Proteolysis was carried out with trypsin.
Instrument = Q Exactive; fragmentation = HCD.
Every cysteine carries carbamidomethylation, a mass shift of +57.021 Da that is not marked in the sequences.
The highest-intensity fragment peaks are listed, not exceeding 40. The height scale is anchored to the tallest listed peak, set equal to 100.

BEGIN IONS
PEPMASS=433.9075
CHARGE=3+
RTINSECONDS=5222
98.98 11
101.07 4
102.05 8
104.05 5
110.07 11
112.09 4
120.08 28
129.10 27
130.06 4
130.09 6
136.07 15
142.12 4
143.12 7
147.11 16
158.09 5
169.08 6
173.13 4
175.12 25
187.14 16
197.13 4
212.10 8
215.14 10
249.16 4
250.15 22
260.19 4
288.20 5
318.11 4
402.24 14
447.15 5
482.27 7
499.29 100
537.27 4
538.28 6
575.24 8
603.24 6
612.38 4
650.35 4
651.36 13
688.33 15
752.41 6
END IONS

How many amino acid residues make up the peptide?
11 residues in total.

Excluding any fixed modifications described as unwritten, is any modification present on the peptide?
Modifications to report: none.

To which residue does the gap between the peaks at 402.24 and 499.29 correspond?
The spacing comes out at 97.05. That corresponds to proline (P), residue mass 97.05.

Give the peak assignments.
Imm-E 102.05
Imm-M 104.05
Imm-R-NH3 112.09
y1-NH3 158.09
y1 175.12
int PN 212.10
y4++ 250.15
y2 288.20
int EGM 318.11
y3 402.24
int EGME 447.15
y4-NH3 482.27
y4 499.29
y5 612.38
p++ 650.35
b6 688.33

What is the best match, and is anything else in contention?
IKEGMEIPNLR
Posterior probability: 99%

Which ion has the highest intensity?
m/z 499.29 is assigned as y4, that is, the last 4 residues (PNLR), charge 1+.

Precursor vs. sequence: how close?
Error in ppm: -0.8 (calculated m/z 433.9078).

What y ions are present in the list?
y1, y2, y3, y4 and y5.